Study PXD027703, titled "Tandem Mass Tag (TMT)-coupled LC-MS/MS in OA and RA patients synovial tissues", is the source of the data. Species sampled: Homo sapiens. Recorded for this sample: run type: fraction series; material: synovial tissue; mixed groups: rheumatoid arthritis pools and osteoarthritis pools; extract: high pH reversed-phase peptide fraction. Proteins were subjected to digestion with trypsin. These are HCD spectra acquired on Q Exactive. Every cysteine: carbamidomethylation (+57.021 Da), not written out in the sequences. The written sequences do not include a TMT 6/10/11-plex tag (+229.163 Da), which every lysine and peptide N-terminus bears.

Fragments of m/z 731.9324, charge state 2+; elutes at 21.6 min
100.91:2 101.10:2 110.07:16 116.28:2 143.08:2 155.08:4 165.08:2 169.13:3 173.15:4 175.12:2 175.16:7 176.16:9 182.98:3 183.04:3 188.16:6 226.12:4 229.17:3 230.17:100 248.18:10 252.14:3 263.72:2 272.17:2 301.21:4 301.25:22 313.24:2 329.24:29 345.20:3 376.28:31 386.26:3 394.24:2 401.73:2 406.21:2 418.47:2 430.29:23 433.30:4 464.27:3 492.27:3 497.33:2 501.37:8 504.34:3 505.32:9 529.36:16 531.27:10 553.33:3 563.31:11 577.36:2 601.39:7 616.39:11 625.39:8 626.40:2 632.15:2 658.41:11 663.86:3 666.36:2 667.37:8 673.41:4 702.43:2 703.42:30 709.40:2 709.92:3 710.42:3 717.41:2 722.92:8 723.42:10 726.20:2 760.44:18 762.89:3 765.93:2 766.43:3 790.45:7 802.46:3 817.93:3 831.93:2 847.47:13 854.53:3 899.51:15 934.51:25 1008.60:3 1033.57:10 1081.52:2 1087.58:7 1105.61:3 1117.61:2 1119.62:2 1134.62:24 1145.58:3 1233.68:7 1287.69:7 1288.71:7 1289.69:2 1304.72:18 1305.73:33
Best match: VTVSGSPTEK
P(correct): 0.99
Also possible: n/a
Chemical formula: C58[13C]8H113N13[15N]2O21
Monoisotopic mass: 1461.8445 Da
Precursor mass error: +4.0 ppm
Intensity explained: 55%
Backbone bonds with an ion: 8 of 9
Measured neutral mass: 1461.850 Da
Peptide ends: one end was not made by the enzyme
Order not fixed by the main ion series: P7-T8
Identified fragments: 230.17 (whole tag), 301.25 (a1), 329.24 (b1), 376.28 (y1), 430.29 (b2), 501.37 (a3), 505.32 (y2), 529.36 (b3), 616.39 (b4), 673.41 (b5), 703.42 (y4), 722.92 (precursor-H2O 2+), 723.42 (precursor-NH3 2+), 760.44 (b6), 790.45 (y5), 847.47 (y6), 934.51 (y7), 1033.57 (y8), 1087.58 (b9), 1134.62 (y9)